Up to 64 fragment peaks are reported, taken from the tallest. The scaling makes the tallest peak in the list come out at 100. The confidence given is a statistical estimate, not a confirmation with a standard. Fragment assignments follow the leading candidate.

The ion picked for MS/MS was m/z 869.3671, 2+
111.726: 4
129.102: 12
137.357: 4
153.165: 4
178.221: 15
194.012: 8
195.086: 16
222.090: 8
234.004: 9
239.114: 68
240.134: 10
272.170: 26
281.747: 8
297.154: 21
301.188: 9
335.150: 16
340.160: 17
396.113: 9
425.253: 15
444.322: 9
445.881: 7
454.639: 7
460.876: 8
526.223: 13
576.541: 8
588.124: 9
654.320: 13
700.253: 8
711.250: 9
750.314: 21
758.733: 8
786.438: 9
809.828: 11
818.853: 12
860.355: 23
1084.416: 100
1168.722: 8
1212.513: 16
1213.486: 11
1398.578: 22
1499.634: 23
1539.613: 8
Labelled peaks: {"335.150": "y2", "711.250": "y5", "1084.416": "y8", "1212.513": "y9", "1398.578": "y11", "1499.634": "y12", "750.314": "y12++", "818.853": "y13++", "239.114": "b2", "340.160": "b3", "526.223": "b5", "654.320": "b6", "809.828": "y13-H2O++", "860.355": "p-H2O++"}
Top candidate: THTGEKPFEC(+57.02)SEC(+57.02)R
Probability correct: 99%
Formula: C70H108N22O26S2
Theoretical neutral mass: 1736.7247 Da
Intensity explained: 57%
Bonds covered: 7 of 13
Residues whose order the peaks leave open: G4-E5, P7-E9, C10-E12, C13-R14

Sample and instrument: Experimental condition: run type: standard. Fragmentation was carried out by HCD. These are synthetic peptides, not a digest.